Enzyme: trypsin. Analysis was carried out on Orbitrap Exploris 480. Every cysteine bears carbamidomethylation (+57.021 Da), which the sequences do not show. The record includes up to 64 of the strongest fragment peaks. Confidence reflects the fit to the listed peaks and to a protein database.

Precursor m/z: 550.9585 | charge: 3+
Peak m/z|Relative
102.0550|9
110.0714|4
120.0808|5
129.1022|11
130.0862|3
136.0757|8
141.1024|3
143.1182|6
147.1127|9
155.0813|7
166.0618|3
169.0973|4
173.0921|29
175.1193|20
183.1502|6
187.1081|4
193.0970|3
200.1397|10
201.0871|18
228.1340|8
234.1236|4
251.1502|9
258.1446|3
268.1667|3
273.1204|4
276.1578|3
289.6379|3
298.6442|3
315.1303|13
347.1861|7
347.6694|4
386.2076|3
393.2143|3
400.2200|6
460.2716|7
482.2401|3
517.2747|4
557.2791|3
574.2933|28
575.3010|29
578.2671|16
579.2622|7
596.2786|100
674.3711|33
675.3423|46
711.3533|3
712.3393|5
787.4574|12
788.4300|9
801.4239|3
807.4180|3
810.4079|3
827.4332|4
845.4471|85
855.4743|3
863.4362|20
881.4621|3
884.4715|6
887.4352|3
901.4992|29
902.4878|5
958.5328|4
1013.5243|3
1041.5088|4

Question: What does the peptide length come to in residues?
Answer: Residues: 16.

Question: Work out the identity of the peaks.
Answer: 175.12 y1; 517.27 y4; 574.29 y5; 675.34 y6; 788.43 y7; 845.45 y8; 958.53 y9; 251.15 b2; 482.24 b5; 596.28 b6; 298.64 b6++; 863.44 b9; 273.12 y2-NH3; 386.21 y3-NH3; 827.43 y8-H2O; 578.27 b6-H2O; 289.64 b6-H2O++; 200.14 internal NL-CO; 228.13 internal NL; 268.17 internal PLG; 110.07 H immonium

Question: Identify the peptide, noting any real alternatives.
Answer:
* IHGSSNPLGITGNLDR [0.99]

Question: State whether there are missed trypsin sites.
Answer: No site was missed.

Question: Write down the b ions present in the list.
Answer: b2, b5, b6 and b9.

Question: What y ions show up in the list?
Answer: y1, y4, y5, y6, y7, y8 and y9.